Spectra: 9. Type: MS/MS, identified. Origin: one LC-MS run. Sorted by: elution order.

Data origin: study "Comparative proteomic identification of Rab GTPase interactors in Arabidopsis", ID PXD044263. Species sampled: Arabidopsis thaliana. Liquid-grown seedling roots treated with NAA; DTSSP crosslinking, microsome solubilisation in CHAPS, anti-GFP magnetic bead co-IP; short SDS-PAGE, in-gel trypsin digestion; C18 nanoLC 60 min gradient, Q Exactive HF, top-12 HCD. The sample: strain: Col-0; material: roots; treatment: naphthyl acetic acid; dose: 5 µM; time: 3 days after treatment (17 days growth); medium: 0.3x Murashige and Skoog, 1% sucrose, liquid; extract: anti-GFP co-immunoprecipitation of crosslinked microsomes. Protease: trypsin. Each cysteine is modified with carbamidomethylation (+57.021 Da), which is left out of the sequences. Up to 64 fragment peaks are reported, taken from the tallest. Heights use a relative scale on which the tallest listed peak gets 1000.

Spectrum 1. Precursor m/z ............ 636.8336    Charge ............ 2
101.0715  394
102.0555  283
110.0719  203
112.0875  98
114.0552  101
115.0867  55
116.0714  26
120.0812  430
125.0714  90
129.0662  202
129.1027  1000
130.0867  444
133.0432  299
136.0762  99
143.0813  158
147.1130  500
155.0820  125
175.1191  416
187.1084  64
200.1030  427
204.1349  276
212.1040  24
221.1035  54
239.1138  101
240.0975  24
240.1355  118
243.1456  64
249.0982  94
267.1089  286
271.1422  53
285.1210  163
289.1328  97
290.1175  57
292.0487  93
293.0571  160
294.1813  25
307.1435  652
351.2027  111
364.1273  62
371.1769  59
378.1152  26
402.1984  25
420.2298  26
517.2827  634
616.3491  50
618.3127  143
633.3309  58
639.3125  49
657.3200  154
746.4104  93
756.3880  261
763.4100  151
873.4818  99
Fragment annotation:
a2 101.07
imm. E 102.06
internal AA-28 115.09
b2 129.07
y1-18 129.10
y1-17 130.09
imm. C(cam) 133.04
internal AA 143.08
y1 147.11
b3 200.10
a4 243.15
b4 271.14
y2-18 289.13
y2-17 290.12
y2 307.14
internal PLC 371.18
y3 420.23
y4 517.28
y5 616.35
b7-18 639.31
b7 657.32
b8 756.39
y7 873.48
What it could be:
- AGAAEKEVPLCK: very high
Precursor neutral mass: 1271.653 Da

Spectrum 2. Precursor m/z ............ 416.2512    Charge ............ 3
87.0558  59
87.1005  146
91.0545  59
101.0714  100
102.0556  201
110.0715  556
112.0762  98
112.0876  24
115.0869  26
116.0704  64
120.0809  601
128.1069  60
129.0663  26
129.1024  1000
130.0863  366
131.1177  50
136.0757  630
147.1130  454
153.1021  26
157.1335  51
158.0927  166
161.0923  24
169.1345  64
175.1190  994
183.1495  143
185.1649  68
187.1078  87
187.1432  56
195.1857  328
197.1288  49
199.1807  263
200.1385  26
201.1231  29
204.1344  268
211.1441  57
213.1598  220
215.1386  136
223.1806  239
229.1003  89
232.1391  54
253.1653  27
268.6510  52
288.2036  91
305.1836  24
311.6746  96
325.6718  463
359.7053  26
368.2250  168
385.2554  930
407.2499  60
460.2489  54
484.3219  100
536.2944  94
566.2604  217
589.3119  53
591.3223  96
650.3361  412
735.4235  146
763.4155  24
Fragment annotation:
imm. N 87.06
imm. E 102.06
imm. H 110.07
imm. R-17 112.09
y1-17 158.09
y1 175.12
b2-17 253.17
b4(2+) 268.65
y2 288.20
b5(2+) 325.67
y3-17 368.23
y3 385.26
b3 407.25
y4 484.32
b4 536.29
b5 650.34
a6 735.42
b6 763.42
What it could be:
- IRHENLVPLR: very high
Precursor neutral mass: 1245.732 Da

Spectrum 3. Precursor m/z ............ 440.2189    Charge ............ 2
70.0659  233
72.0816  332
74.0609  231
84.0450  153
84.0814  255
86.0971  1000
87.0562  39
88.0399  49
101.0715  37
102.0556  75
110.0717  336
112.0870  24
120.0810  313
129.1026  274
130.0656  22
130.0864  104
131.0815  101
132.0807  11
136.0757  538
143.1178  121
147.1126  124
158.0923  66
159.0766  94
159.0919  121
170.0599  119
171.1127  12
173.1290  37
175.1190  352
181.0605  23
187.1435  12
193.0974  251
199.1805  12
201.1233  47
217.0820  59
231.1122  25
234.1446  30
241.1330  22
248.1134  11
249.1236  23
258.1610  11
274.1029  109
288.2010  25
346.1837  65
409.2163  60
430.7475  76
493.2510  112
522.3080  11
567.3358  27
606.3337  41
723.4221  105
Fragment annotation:
a1 74.06
imm. L/I 86.10
imm. N 87.06
imm. D 88.04
imm. R-17 112.09
imm. F 120.08
a2 131.08
y1-17 158.09
b2 159.08
y1 175.12
b3 274.10
y3 346.18
y4 493.25
y5 606.33
What it could be:
- TGDLFGNR: very high
Source protein: Vacuolar protein sorting-associated protein 45 homolog (VPS45, O49048)
Organism: Arabidopsis thaliana
Precursor neutral mass: 878.423 Da

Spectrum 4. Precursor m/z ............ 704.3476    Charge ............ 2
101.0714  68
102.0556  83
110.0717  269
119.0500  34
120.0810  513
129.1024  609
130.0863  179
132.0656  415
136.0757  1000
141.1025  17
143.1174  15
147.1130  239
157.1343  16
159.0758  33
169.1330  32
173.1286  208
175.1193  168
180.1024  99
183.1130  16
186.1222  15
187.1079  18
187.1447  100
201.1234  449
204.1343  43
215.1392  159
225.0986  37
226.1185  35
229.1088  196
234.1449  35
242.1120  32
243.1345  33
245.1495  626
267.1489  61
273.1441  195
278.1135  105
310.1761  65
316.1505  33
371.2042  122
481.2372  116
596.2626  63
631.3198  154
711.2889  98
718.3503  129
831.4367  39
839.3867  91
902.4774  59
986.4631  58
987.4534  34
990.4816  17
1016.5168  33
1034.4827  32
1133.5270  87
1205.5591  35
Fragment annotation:
imm. H 110.07
y1-18 129.10
y1-17 130.09
imm. Y 136.08
y1 147.11
a2 201.12
y2 234.14
y3 371.20
y5 631.32
y6 718.35
y7 831.44
y8 902.48
y9 1016.52
What it could be:
- DLYNALSPYHSK: very high
Precursor neutral mass: 1406.681 Da

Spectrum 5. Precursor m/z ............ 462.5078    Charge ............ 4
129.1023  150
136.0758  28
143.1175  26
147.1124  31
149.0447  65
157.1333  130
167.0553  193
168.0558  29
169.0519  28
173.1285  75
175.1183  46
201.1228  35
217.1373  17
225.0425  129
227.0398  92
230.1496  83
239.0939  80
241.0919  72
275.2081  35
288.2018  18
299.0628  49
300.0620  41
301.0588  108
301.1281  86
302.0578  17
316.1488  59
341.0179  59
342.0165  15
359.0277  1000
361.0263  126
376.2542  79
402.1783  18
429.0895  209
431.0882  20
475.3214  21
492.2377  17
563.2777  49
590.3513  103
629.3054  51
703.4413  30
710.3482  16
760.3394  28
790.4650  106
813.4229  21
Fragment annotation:
y1-18 129.10
imm. Y 136.08
y1 147.11
a2 157.13
y2 275.21
y3 376.25
y4 475.32
y5 590.35
y6 703.44
y7 790.47
b7 813.42
What it could be:
- AIYHTLNMLSLDVTKK: very high
Precursor neutral mass: 1846.002 Da

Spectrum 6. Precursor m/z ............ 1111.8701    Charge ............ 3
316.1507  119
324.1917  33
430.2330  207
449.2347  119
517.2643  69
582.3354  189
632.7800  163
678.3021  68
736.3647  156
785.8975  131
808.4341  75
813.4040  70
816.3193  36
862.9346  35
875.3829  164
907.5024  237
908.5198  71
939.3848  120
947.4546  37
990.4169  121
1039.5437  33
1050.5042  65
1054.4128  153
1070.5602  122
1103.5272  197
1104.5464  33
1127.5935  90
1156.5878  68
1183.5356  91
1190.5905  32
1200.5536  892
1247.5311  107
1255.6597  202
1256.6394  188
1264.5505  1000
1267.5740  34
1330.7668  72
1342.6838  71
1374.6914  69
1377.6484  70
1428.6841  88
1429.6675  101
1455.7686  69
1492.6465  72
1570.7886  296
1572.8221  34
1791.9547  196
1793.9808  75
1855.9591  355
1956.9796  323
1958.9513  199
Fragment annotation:
internal SLD 316.15
y4 449.23
b6 582.34
y11(2+) 632.78
y6 678.30
b15(2+) 785.90
b17-18(2+) 862.93
y8-64 875.38
b9 907.50
y8 939.38
y9-64 990.42
y9 1054.41
b10 1070.56
b11 1127.59
y11-64 1200.55
y11-17 1247.53
b12 1255.66
y11 1264.55
b13 1342.68
y12 1377.65
b14 1455.77
y13 1492.65
b15 1570.79
b19 1956.98
What it could be:
- VPAASRPVEYGQSLDATVDIPLDNM[Oxidation]NDSSQK: very high
Precursor neutral mass: 3332.588 Da

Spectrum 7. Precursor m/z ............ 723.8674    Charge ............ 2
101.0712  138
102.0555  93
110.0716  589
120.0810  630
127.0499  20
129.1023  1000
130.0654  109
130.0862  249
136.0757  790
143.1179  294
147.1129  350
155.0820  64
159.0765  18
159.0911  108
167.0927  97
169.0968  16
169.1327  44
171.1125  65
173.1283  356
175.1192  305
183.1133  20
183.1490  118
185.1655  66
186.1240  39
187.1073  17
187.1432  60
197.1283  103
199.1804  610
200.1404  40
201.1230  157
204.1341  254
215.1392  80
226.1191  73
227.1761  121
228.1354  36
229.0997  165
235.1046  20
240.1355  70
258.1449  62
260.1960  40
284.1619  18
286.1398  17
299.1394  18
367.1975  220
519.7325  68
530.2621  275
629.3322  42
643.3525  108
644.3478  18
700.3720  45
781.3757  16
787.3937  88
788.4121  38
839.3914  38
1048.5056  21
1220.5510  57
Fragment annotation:
imm. F 120.08
y1-18 129.10
y1-17 130.09
imm. Y 136.08
internal LG-28 143.12
y1 147.11
internal GT 159.08
internal LG 171.11
internal TV-28 173.13
internal TV-18 183.11
y2-18 186.12
y2-17 187.11
a2 199.18
internal TV 201.12
y2 204.13
b2 227.18
internal GTV-18 240.14
internal GTV 258.14
internal LGD 286.14
y3 367.20
y4 530.26
y5 629.33
y7 787.39
y10 1048.51
y12 1220.55
What it could be:
- LLGDGGFGTVYYGK: very high
Precursor neutral mass: 1445.720 Da

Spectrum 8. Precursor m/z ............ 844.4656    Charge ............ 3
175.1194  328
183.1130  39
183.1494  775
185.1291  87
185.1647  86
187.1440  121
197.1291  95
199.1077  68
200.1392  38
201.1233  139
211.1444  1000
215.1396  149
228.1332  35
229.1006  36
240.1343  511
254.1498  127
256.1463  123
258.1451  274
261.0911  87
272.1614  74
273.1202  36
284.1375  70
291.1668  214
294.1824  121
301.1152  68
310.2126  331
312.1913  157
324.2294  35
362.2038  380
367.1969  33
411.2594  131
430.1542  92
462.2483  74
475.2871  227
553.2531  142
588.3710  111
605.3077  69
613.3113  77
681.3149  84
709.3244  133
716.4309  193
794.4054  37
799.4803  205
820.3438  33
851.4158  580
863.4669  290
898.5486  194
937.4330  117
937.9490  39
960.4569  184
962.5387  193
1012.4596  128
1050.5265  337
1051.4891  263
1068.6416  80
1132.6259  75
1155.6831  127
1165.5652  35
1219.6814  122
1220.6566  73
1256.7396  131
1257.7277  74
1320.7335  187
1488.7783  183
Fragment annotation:
b3-18 240.13
internal GIT-18 254.15
b3 258.15
internal GIT 272.16
y3 291.17
internal ITP-18 294.18
internal PIV 310.21
internal ITP 312.19
y4 362.20
internal TPIV 411.26
y5 475.29
y6 588.37
y7 716.43
y8 863.47
y9 962.54
y11-64 1068.64
y11 1132.63
y12 1219.68
y13 1320.73
What it could be:
- GTVMELGITPIVTSGLVM[Oxidation]QLLAGSK: high
Precursor neutral mass: 2530.375 Da

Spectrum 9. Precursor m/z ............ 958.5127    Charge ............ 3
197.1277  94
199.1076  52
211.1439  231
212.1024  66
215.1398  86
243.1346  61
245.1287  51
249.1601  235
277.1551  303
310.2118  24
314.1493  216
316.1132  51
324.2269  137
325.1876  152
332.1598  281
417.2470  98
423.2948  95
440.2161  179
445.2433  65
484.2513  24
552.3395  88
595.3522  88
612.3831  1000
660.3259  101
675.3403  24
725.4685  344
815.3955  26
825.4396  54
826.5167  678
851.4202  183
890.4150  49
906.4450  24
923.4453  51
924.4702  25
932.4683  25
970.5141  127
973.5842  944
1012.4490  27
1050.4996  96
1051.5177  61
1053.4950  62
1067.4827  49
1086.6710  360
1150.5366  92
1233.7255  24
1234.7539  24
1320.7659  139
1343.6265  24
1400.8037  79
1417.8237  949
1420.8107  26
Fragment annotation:
internal TL-18 197.13
internal IP 211.14
internal PN 212.10
internal TL 215.14
internal EI 243.13
a2 249.16
b2 277.16
internal PSF-18 314.15
internal LPN 325.19
internal PSF 332.16
b3 440.22
internal IPSF 445.24
y5-17 595.35
y5 612.38
y6 725.47
y7 826.52
b8-17 906.45
y8 973.58
b9-17 1053.50
y9 1086.67
y10 1233.73
y11 1320.77
b12 1343.63
y12-17 1400.80
y12 1417.82
What it could be:
- YLYLQGNAFSGEIPSFLFTLPNIIR: very high
Precursor neutral mass: 2872.516 Da